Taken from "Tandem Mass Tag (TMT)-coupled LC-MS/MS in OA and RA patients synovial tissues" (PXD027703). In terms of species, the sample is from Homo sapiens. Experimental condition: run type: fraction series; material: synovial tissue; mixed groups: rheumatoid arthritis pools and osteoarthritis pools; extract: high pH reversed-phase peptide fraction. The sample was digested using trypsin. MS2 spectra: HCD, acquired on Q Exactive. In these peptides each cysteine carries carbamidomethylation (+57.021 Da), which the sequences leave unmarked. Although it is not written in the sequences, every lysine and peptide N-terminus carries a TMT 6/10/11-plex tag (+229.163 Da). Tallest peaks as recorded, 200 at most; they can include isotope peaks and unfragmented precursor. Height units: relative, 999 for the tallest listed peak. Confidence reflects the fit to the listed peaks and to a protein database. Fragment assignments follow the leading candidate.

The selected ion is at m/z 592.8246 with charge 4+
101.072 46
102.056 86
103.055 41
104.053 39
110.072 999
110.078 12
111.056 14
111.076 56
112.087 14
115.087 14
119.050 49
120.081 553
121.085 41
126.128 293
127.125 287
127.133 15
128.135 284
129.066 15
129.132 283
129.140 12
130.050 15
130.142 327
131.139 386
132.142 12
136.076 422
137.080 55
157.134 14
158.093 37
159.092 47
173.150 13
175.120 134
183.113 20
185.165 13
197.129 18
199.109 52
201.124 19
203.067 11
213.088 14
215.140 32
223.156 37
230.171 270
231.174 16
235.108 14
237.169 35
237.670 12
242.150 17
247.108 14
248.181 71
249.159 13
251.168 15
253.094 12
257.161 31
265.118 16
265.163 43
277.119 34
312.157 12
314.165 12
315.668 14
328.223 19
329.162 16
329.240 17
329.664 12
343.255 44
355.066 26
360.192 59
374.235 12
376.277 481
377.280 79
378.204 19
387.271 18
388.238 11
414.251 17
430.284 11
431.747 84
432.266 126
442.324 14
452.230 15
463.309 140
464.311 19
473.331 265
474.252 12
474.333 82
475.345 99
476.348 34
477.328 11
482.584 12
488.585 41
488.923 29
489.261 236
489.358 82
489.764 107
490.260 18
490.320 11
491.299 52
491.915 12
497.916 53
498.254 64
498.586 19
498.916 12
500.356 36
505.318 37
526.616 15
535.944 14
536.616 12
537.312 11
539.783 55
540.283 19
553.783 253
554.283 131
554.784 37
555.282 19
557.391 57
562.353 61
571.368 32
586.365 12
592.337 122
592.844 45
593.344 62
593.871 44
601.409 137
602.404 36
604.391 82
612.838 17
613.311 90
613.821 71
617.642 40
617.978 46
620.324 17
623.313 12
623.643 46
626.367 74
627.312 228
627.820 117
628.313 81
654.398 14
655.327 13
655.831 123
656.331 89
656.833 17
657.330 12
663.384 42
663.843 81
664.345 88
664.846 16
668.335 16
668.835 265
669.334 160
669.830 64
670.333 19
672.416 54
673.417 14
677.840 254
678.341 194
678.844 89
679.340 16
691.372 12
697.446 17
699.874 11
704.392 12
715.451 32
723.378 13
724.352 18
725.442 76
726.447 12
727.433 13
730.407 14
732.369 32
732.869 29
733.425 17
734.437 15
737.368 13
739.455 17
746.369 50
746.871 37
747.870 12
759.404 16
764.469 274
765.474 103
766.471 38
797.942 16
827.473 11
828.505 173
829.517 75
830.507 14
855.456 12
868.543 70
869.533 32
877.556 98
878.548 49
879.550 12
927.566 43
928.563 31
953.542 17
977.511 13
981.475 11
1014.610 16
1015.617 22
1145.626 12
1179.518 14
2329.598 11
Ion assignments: 175.120: y1 | 387.271: y3 | 500.356: y4 | 601.409: y5 | 764.469: y6 | 877.556: y7 | 1014.610: y8 | 374.235: b2++ | 431.747: b3++ | 977.511: b4 | 489.261: b4++ | 553.783: b5++ | 627.312: b6++ | 677.840: b7++ | 746.369: b8++ | 497.916: b8+++ | 623.643: b11+++ | 158.093: y1-NH3 | 257.161: y2-NH3 | 668.835: b7-H2O++ | 737.368: b8-H2O++ | 197.129: internal-TL-H2O | 215.140: internal-TL | 247.108: internal-YT-H2O | 265.118: internal-YT | 277.119: internal-EF | 328.223: internal-TLI | 360.192: internal-LYT-H2O | 378.204: internal-LYT | 102.056: E immonium | 110.072: H immonium | 112.087: R-NH3 immonium | 120.081: F immonium | 136.076: Y immonium | 230.171: cleaved tag | 126.128: reporter ion | 127.125: reporter ion | 127.133: reporter ion | 128.135: reporter ion | 129.132: reporter ion | 129.140: reporter ion | 130.142: reporter ion | 131.139: reporter ion | 111.076: H immonium 13C | 121.085: F immonium 13C | 132.142: reporter ion 13C | 137.080: Y immonium 13C | 231.174: cleaved tag 13C | 489.764: b4++ 13C | 498.254: b8+++ 13C | 498.586: b8+++ 13C2 | 498.916: b8+++ 13C3 | 554.283: b5++ 13C | 554.784: b5++ 13C2 | 555.282: b5++ 13C3 | 669.334: b7-H2O++ 13C | 678.341: b7++ 13C | 678.844: b7++ 13C2 | 679.340: b7++ 13C3 | 746.871: b8++ 13C | 765.474: y6 13C | 766.471: y6 13C2
Best hit: CKDDEFTHLYTLIVR (prob. 99%)
Mods: only the fixed ones
Precursor mass error: +1.3 ppm
Backbone bonds with an ion: 12 of 14
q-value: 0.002
Source protein: Calreticulin (CALR, P27797)
Location: 163-177
Protein's organism: Homo sapiens